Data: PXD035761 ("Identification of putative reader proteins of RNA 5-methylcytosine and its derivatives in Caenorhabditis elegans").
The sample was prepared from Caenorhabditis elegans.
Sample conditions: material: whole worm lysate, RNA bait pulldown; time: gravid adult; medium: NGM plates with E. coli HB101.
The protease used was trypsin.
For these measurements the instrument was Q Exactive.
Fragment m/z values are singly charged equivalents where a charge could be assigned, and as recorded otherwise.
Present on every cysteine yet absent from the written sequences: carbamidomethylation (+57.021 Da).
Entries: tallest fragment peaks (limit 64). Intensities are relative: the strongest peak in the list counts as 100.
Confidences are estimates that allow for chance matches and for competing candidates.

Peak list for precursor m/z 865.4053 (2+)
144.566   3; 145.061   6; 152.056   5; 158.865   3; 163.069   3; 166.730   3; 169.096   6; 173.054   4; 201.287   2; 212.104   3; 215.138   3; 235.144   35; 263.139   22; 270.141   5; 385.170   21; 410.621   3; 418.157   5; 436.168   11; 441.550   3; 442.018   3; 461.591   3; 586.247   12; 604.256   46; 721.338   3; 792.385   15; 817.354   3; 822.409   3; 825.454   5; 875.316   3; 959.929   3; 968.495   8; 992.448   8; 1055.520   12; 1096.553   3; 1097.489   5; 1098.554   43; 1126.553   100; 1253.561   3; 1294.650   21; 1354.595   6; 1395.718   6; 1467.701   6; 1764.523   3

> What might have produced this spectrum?
1. YVLTGRYDSAPATDGSG - very strong

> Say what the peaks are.
145.061 (y2-H2O), 163.069 (y2), 169.096 (int. AP), 215.138 (int. LT), 235.144 (a2), 263.139 (b2), 385.170 (int. PATD), 418.157 (y5-H2O), 436.168 (y5), 586.247 (y7-H2O), 604.256 (y7), 968.495 (b8), 1055.520 (b9), 1126.553 (b10), 1253.561 (y13), 1294.650 (b12), 1354.595 (y14), 1395.718 (b13)

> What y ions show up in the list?
y2, y5, y7, y13 and y14.